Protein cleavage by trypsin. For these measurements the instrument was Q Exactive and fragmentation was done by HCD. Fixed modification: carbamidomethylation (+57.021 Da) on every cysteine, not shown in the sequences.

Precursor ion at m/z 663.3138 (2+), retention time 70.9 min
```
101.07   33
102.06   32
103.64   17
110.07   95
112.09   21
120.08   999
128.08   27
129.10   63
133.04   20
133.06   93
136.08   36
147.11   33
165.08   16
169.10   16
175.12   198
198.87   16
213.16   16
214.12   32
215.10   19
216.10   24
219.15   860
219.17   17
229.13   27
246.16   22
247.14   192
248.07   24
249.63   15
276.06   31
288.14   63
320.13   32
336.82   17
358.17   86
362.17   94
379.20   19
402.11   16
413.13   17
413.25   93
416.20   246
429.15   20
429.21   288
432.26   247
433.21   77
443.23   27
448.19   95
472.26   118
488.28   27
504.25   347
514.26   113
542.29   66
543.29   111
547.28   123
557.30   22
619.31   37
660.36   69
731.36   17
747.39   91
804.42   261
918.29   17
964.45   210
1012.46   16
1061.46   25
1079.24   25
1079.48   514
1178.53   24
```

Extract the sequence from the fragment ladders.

The precursor, m/z 663.3138 with charge state 2+, has neutral mass 1324.613 Da.

Reading from the C-terminal end, the y series starts at water plus a proton (19.018):
y1 175.12: +156.10 = R
y ion 432.26: +257.14 = a gap consistent with E + K, or R + T
y ion 547.28: +115.02 = D
y ion 660.36: +113.08 = L/I
y ion 747.39: +87.03 = S
y ion 804.42: +57.03 = G
y ion 964.45: +160.03 = C(+57.02)
y ion 1079.48: +115.03 = D
y ion 1178.53: +99.05 = V
How far from the last y ion to MH+? 147.09 = F

With a proton (1.007) as the starting point, the b ladder from the N-terminus reads:
b2 247.14: +246.13 = a gap consistent with F + V
b3 362.17: +115.03 = D

These singly charged ions give only part of the sequence: FVDCGSLD<gap 257.14>R. Read L as L or I.

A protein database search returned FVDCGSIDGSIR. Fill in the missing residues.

The gap of 257.14 is GSI, calculated 257.138.
Peptide mass: 1324.608 Da (calculated).

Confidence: near certain
Fragment assignments:
immonium F	120.08
a2	219.15
y10	1079.48
y8	804.42
y4	432.26
y9	964.45
y1	175.12
b2	247.14
y5	547.28
b3	362.17
y7	747.39
y6	660.36
int. DC	276.06
y10-H2O	1061.46
y11	1178.53
int. DC-CO	248.07
immonium R-NH3	112.09
immonium C(cam)	133.04
int. VD	215.10